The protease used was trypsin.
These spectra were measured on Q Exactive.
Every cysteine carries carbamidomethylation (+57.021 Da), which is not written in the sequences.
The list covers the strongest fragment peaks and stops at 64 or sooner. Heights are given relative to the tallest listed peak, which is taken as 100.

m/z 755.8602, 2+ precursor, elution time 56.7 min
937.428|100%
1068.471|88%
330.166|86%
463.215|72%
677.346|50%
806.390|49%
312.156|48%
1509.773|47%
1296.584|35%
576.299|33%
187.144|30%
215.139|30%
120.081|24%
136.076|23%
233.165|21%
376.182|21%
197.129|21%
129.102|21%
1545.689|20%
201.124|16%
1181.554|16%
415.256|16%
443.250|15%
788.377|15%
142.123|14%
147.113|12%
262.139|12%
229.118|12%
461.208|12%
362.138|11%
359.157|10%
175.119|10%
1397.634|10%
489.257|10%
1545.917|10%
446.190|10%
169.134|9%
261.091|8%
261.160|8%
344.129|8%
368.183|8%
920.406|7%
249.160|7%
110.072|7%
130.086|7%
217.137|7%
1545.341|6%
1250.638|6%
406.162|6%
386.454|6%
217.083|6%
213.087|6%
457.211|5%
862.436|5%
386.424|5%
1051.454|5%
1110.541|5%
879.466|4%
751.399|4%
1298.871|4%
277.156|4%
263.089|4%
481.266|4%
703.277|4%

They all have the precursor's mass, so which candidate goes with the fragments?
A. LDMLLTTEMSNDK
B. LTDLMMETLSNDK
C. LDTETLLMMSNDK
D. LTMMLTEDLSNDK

B - LTDLMMETLSNDK. b and y ions with a match: 6 for A, 15 for B, 8 for C and 9 for D.

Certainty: 99%
Fragment assignments: y1-H2O at 129.102, y1-NH3 at 130.086, y1 at 147.113, a2 at 187.144, b2-H2O at 197.129, int. LS at 201.124, b2 at 215.139, int. TD at 217.083, int. DL at 229.118, int. ME at 261.091, y2 at 262.139, int. MM at 263.089, b3-H2O at 312.156, b3 at 330.166, int. MET-H2O at 344.129, y3-NH3 at 359.157, int. MET at 362.138, y3 at 376.182, a4 at 415.256, b4 at 443.250, y4-NH3 at 446.190, int. TDLM at 461.208, y4 at 463.215, y5 at 576.299, y6 at 677.346, y7-H2O at 788.377, y7 at 806.390, y8-NH3 at 920.406, y8 at 937.428, y9 at 1068.471, y10 at 1181.554, y11 at 1296.584, y12 at 1397.634